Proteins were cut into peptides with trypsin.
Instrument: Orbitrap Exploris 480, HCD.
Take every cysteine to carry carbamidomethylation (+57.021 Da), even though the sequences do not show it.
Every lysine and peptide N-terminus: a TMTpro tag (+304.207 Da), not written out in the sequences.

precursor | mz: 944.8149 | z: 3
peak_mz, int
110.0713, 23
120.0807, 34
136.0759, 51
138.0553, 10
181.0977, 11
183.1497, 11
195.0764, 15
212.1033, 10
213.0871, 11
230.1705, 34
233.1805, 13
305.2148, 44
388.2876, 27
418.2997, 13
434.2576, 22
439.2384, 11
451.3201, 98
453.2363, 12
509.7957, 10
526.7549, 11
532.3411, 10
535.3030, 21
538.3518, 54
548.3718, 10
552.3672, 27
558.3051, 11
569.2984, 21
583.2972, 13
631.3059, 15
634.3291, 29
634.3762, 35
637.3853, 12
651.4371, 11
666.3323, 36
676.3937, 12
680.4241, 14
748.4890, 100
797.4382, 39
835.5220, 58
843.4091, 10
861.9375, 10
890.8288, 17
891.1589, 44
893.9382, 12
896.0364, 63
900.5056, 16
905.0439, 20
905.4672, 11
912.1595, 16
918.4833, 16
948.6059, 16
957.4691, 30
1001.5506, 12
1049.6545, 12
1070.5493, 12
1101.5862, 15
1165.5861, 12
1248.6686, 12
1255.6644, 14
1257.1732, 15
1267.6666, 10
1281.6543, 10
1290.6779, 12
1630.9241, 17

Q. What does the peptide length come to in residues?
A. Its length is 19 residues.

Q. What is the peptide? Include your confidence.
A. EAERDM[Oxidation]LPS[Phospho]PEQTLSPLSK - confident

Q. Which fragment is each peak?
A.
  305.2148 tag ion
  434.2576 b1
  451.3201 y1
  453.2363 b5^2
  526.7549 b6^2
  538.3518 y2
  583.2972 b7^2
  651.4371 y3
  666.3323 b9-H3PO4^2
  748.4890 y4
  835.5220 y5
  843.4091 b12-H3PO4^2
  893.9382 b13-H3PO4^2
  905.4672 b5
  912.1595 parent-H3PO4^3
  948.6059 y6
  1049.6545 y7
  1101.5862 b7-CH4SO
  1165.5861 b7

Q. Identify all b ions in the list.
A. b1, b5, b6 and b7.

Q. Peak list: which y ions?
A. y1, y2, y3, y4, y5, y6 and y7.